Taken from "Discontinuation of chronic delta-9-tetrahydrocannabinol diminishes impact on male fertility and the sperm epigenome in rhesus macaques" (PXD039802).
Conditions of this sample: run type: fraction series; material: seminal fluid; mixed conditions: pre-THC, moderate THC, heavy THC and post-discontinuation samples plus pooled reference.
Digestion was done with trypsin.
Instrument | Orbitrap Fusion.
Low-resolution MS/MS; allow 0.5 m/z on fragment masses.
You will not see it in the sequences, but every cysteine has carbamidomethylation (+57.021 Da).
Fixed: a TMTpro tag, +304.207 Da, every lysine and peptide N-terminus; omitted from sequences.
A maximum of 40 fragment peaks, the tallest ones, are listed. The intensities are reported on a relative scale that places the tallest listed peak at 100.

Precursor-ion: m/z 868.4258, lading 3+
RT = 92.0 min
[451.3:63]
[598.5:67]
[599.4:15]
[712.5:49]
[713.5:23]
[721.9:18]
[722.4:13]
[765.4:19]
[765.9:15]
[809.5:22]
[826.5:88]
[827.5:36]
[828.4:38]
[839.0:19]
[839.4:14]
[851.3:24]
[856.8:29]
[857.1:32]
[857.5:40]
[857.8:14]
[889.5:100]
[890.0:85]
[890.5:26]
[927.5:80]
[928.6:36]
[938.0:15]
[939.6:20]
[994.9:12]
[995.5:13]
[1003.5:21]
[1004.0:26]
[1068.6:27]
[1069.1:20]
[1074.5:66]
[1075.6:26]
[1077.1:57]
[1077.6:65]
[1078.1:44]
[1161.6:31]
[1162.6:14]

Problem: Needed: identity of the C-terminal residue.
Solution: K, that is, lysine.

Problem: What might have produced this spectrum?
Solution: CESFVFSGCDGNLNNFK 99%

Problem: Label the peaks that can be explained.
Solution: {"451.3": "y1", "598.5": "y2", "599.4": "y2 13C", "712.5": "y3", "713.5": "y3 13C", "721.9": "y10 2+", "765.4": "y11 2+", "809.5": "y4-NH3", "826.5": "y4", "827.5": "y4 13C", "828.4": "b4", "839.0": "y12 2+", "889.5": "b13 2+", "927.5": "b5", "928.6": "b5 13C", "939.6": "y5", "1003.5": "b15 2+", "1074.5": "b6", "1075.6": "b6 13C", "1077.1": "b16 2+", "1161.6": "b7", "1162.6": "b7 13C"}

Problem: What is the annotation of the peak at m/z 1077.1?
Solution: You are looking at b16 2+ at m/z 1077.1, which corresponds to the first 16 residues (CESFVFSGCDGNLNNF), charge 2+.